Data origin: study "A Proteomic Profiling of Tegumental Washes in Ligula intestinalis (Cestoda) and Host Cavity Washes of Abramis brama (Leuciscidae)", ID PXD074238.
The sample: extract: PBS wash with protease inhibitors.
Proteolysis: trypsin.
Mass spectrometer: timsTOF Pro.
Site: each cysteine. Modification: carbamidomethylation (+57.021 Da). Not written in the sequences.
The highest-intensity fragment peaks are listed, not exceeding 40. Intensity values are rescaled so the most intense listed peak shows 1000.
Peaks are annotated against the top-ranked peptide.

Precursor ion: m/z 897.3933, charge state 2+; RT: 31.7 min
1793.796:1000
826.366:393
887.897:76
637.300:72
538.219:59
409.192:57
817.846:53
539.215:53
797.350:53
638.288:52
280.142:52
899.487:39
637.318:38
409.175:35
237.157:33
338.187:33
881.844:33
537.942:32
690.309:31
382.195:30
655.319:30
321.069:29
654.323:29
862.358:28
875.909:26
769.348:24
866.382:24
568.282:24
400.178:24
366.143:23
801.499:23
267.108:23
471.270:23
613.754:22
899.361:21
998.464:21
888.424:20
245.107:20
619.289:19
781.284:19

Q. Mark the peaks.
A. 280.142 b3, 338.187 y2, 409.175 b4, 538.219 b5, 568.282 y4, 613.754 b11++, 619.289 b6-H2O, 637.300 b6, 797.350 y6, 817.846 y13-NH3++, 826.366 y13++

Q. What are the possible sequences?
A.
  AAHEEVCTVNDVMYR (prob. 0.99)

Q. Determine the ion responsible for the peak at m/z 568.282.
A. m/z 568.282 is assigned as y4, that is, the last 4 residues (VMYR), charge 1+.

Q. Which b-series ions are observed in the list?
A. b3, b4, b5, b6 and b11.